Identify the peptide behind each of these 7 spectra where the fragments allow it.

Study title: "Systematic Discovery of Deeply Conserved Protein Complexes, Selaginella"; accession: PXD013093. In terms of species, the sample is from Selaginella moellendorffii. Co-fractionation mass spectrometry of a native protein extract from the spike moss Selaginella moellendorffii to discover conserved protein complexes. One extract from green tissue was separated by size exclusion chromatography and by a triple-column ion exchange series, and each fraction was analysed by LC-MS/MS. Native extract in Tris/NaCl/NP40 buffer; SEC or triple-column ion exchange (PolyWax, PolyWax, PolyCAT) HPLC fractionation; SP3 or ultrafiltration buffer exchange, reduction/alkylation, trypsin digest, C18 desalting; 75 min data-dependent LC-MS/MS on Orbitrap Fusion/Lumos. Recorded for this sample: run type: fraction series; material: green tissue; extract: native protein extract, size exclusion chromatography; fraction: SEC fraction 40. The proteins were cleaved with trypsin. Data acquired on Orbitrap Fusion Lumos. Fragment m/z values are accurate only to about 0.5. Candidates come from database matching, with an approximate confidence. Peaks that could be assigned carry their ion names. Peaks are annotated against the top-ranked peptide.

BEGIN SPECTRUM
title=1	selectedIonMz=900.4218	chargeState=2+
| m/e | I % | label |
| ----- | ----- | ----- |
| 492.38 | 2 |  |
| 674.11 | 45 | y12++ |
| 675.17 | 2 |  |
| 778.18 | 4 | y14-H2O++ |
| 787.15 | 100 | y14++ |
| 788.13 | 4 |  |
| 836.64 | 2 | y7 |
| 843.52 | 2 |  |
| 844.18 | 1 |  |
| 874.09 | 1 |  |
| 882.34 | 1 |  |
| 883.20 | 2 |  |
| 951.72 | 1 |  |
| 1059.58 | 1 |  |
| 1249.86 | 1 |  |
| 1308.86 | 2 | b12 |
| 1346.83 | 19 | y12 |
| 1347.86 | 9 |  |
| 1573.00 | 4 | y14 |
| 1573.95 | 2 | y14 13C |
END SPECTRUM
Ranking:
- NLPEPPNSDSAWGPYR (high, 90%)
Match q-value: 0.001

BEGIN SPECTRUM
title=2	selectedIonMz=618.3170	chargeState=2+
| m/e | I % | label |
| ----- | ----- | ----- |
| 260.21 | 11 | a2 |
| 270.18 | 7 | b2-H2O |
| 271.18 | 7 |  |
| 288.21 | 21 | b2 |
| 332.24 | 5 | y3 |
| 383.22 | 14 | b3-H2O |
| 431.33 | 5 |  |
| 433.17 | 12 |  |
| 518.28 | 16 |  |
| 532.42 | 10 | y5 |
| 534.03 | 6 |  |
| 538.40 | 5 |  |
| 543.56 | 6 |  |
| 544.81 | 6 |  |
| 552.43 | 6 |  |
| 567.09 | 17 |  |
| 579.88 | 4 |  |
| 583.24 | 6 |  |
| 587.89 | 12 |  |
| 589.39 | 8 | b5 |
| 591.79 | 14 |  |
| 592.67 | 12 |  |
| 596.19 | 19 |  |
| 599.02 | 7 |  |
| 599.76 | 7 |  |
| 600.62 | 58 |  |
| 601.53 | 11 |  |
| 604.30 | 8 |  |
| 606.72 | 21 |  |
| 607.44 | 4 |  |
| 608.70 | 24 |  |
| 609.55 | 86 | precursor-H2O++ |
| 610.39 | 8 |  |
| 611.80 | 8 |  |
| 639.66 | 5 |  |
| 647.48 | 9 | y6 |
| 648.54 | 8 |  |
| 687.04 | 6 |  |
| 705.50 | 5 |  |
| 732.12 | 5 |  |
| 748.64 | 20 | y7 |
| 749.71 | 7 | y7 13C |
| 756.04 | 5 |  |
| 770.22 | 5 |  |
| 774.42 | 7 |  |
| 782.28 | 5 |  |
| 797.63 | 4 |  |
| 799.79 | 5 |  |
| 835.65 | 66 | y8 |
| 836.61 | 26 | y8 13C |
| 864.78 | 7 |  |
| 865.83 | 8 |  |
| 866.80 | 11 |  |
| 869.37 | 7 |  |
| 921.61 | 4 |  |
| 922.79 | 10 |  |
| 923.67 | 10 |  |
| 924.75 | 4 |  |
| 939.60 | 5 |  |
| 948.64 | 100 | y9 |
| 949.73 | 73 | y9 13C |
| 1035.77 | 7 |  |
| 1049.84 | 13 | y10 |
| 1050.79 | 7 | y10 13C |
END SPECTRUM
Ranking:
- WTLSTDSLGQK (very high, 99%)
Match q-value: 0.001

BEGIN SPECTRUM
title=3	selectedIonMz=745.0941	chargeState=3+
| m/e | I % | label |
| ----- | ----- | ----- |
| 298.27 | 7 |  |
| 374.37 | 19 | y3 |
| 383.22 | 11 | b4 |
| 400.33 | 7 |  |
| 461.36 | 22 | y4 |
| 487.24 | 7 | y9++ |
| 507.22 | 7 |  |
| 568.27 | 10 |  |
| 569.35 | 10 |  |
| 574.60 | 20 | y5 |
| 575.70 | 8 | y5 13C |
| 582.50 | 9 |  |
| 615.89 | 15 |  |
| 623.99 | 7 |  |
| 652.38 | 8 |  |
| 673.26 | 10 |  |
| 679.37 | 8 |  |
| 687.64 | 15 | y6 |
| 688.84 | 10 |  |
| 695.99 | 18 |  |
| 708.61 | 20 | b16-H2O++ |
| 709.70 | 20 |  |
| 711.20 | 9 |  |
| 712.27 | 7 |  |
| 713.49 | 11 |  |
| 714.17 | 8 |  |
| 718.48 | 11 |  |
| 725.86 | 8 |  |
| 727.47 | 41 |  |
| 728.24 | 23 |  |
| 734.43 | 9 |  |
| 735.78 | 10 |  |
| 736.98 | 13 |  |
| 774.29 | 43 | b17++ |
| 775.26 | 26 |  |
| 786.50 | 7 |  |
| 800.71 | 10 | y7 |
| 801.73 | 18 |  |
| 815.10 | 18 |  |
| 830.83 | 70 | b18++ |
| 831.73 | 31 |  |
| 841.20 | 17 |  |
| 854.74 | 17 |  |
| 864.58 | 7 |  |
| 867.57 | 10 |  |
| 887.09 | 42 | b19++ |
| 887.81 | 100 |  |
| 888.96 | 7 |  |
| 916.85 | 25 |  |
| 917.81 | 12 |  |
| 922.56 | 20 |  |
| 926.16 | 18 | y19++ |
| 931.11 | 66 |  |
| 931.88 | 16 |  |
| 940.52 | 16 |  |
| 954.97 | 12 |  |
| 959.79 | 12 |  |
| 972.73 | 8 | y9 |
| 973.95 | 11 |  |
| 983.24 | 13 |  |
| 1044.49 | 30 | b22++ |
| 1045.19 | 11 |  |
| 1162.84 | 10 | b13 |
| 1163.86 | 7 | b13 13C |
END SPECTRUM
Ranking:
- VAVIGGGFM[Oxidation]GSGIVTALILSNIK (high, 90%)
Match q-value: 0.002

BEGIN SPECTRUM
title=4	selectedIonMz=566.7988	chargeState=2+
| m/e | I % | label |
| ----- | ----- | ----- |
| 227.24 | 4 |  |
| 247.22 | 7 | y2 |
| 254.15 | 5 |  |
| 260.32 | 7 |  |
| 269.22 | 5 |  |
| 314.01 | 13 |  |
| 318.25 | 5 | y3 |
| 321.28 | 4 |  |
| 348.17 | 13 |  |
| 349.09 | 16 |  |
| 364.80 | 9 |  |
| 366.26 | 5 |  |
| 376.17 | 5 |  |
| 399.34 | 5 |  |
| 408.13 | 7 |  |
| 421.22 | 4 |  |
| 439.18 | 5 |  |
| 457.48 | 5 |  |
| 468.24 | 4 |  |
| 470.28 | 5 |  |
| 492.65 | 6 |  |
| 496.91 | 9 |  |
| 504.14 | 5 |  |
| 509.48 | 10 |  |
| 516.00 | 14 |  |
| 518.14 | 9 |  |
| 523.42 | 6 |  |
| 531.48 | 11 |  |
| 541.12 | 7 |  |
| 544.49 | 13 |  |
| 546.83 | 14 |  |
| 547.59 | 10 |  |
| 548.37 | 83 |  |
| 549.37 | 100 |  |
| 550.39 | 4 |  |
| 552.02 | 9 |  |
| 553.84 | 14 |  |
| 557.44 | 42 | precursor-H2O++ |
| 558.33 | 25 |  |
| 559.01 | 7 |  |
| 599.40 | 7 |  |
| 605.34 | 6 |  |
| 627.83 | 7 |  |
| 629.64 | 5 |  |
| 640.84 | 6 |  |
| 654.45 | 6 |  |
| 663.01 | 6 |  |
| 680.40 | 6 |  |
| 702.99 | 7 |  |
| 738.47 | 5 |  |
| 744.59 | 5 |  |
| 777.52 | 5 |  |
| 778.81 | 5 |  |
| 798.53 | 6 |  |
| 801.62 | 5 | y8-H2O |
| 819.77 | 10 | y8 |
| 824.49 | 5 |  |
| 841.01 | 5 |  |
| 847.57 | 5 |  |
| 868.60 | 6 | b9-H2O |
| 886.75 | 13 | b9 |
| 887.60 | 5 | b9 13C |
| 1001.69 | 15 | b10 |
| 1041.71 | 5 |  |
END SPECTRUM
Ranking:
- LVTPGPSYADI (high, 95%)
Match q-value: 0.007

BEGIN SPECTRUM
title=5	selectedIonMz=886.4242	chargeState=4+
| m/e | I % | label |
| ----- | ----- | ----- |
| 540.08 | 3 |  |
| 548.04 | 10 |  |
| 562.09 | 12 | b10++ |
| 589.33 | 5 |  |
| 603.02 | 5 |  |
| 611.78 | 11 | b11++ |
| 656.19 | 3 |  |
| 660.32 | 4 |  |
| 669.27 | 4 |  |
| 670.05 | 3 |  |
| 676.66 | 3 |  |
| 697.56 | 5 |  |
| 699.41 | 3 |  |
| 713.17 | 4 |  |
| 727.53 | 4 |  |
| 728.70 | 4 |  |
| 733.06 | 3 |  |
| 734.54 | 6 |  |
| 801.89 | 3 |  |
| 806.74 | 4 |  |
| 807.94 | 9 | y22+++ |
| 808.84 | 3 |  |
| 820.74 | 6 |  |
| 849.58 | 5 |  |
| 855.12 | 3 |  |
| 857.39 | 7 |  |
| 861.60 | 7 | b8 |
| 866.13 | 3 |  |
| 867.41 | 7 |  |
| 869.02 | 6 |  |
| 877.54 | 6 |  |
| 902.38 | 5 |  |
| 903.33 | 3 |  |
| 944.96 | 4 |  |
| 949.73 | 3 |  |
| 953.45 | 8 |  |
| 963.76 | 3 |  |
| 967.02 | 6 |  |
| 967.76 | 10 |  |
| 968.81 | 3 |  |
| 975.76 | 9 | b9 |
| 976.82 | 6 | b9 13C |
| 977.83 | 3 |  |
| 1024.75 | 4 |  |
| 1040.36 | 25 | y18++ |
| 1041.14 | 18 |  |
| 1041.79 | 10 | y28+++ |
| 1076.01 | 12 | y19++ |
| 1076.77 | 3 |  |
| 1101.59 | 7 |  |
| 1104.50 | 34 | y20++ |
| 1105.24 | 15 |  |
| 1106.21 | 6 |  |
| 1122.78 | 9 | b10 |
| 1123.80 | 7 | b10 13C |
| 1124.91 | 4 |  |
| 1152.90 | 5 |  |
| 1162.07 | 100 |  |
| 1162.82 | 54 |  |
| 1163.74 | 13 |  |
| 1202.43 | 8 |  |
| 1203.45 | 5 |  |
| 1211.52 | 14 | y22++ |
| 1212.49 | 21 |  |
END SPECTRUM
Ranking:
- VALHGGYYNFVDGAFEYWTFGADGKPGEISKF (high, 90%)
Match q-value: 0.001

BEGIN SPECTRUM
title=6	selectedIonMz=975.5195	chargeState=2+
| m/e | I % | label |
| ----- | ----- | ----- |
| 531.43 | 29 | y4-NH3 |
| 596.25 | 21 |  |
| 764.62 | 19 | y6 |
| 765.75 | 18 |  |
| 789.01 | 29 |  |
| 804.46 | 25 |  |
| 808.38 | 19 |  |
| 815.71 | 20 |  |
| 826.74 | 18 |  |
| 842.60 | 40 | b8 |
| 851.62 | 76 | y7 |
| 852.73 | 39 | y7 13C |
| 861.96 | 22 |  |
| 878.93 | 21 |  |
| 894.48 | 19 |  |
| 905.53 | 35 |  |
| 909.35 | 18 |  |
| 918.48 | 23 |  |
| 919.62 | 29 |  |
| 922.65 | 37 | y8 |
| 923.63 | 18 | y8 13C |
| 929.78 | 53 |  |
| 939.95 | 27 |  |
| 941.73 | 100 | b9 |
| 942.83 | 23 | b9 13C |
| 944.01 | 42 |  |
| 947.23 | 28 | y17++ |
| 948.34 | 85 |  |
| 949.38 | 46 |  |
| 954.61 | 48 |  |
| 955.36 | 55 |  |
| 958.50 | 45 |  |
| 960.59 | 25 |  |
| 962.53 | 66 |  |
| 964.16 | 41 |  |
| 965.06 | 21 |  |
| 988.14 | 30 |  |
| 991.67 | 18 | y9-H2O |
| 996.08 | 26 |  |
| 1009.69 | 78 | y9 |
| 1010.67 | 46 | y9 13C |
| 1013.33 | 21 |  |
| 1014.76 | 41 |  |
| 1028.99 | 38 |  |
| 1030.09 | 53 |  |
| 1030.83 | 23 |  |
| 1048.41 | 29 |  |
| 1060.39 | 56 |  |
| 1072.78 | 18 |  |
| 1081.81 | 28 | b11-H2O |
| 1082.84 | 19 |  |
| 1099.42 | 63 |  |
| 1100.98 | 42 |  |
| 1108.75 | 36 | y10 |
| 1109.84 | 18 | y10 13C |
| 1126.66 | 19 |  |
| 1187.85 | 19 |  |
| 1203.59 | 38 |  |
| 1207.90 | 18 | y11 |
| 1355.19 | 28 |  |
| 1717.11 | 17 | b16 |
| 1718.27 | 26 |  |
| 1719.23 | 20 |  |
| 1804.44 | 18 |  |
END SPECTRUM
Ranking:
- GNVVLLFVVSASESQWSK (very high, 99%)
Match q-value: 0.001

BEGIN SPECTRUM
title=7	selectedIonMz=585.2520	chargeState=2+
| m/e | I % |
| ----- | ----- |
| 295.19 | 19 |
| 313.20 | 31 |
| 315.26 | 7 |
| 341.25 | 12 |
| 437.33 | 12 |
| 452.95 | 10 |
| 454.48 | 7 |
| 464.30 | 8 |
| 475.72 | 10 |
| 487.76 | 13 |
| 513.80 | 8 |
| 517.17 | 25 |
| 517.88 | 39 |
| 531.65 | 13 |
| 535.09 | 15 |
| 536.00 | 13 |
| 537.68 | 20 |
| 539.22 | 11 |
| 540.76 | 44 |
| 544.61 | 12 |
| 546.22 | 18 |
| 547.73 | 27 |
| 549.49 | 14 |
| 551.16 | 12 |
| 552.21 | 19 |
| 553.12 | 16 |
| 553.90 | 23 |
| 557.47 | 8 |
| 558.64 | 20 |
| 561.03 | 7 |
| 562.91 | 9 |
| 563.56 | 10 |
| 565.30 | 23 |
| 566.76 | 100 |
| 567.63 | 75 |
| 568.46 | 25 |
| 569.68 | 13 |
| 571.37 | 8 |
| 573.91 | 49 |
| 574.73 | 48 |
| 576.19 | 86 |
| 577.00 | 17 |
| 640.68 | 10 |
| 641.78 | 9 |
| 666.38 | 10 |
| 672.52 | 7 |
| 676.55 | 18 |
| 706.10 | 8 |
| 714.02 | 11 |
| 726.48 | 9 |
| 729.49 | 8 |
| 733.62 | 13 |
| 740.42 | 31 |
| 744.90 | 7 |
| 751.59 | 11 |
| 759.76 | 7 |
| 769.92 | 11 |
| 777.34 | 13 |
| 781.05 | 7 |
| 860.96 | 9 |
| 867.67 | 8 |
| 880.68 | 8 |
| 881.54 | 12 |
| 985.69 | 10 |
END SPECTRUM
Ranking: no peptide assigned